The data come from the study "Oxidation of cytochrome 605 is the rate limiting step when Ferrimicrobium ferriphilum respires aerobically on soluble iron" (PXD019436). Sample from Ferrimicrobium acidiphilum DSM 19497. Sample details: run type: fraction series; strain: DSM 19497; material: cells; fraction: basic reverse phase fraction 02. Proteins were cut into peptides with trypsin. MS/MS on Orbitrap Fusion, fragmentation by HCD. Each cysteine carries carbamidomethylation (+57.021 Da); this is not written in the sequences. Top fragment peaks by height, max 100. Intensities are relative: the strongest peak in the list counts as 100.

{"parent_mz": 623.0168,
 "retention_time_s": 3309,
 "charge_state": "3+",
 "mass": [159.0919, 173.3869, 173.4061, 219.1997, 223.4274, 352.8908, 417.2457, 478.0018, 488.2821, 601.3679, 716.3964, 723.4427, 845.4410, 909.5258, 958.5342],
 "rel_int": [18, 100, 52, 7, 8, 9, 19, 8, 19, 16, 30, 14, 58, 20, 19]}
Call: LALNPTIWIEDLAIER
Estimated confidence: probable, 90%
Alternative assignments: none found
Molecular formula: C86H139N21O25
Theoretical neutral mass: 1866.0251 Da
Taxon: Ferrimicrobium acidiphilum
Measured neutral mass: 1866.029 Da
Matched peaks: 845.4410 -> y7; 716.3964 -> y6; 909.5258 -> b8; 958.5342 -> y8; 417.2457 -> y3; 488.2821 -> y4; 159.0919 -> W immonium; 601.3679 -> y5; 723.4427 -> b7